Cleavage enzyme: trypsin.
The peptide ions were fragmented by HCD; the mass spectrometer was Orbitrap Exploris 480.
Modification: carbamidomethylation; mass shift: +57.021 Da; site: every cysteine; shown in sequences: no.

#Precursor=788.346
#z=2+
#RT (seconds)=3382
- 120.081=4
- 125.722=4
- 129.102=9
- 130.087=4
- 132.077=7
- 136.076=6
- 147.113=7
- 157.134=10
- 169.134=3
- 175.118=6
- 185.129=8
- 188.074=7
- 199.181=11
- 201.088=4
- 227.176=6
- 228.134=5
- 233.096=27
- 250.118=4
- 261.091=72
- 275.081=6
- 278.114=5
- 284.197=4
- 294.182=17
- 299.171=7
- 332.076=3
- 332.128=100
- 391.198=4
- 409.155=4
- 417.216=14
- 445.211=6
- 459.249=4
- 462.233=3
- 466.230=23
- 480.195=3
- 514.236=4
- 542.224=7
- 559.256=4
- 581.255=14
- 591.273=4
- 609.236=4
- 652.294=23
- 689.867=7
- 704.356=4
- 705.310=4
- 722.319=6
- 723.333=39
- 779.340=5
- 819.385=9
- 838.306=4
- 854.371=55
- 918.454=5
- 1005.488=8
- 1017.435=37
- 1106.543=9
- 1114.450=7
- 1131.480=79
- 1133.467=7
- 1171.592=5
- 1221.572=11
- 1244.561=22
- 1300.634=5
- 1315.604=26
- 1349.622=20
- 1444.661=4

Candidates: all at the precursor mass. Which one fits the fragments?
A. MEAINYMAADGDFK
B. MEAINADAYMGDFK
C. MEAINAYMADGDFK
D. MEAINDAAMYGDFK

A fits best. Compare the matched b and y ions: 16 for A, 12 for B, 14 for C and 12 for D.

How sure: 0.99
Assignments: {"332.13": "b3", "1131.48": "y10", "261.09": "b2", "854.37": "y8", "723.33": "y7", "1017.44": "y9", "233.10": "a2", "1315.60": "y12", "652.29": "y6", "466.23": "y4", "1244.56": "y11", "294.18": "y2", "417.22": "a4", "581.26": "y5", "157.13": "internal-AI-CO", "129.10": "y1-H2O", "185.13": "internal-AI", "147.11": "y1", "1114.45": "y10-NH3", "299.17": "internal-AIN", "542.22": "b5-NH3", "136.08": "immonium Y", "445.21": "b4", "722.32": "b6", "278.11": "internal-NY", "228.13": "internal-IN", "779.34": "p-H2O++", "120.08": "immonium F", "559.26": "b5", "391.20": "y3-H2O", "409.16": "internal-NYM", "201.09": "internal-EA", "250.12": "internal-NY-CO", "130.09": "y1-NH3", "462.23": "internal-AINY", "480.20": "internal-NYMA"}